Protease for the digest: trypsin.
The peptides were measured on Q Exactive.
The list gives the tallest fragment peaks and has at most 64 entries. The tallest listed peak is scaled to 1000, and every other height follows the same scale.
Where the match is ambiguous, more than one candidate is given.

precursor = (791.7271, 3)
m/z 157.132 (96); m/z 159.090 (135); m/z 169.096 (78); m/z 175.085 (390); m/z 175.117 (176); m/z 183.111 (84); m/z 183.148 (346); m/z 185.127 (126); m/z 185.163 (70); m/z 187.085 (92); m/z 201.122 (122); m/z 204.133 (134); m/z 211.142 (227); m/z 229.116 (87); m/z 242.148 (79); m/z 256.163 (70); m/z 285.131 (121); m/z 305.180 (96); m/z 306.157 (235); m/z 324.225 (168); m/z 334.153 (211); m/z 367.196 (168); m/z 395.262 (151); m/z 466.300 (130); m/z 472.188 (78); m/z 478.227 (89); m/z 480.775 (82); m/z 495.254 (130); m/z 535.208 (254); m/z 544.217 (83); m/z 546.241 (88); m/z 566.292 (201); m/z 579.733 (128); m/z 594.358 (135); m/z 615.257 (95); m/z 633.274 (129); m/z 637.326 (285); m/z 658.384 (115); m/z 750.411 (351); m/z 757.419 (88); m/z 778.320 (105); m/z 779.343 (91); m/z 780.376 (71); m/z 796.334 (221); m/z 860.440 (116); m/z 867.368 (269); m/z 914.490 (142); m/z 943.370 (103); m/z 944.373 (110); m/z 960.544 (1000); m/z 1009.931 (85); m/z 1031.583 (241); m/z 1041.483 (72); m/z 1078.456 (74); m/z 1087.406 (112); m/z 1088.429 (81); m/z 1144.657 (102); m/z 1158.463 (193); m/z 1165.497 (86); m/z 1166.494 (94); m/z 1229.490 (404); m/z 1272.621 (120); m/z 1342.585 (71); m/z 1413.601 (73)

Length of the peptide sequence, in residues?
22 residues in total.

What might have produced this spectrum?
* HFFNSYM(ox)SGAALAPILAAQYGK, probability 0.99

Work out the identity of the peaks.
y9	960.544
b11	1229.490
y7	750.411
PI-CO internal	183.148
y6	637.326
b9-H2O^2	535.208
y10	1031.583
PI internal	211.142
b6	796.334
y5	566.292
b10	1158.463
PIL internal	324.225
y3	367.196
LAPI internal	395.262
PILAAQ internal	594.358
y2	204.133
PILAA internal	466.300
y4	495.254
b5	633.274
b10^2	579.733
AL internal	185.127
b2	285.131
b9	1087.406
b7 M+1	944.373
b6-H2O	778.320
b7	943.370
y11	1144.657
AL-CO internal	157.132
b11^2	615.257
b11-CH4SO M+1	1166.494
y4-NH3	478.227
b4	546.241
b11-CH4SO	1165.497
b9^2	544.217
y9^2	480.775
AP internal	169.096
b7^2	472.188
b13	1413.601
b12	1342.585
AAL internal	256.163

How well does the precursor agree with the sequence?
The error is -1.2 ppm relative to the theoretical m/z of 791.7281.

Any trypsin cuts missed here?
None present.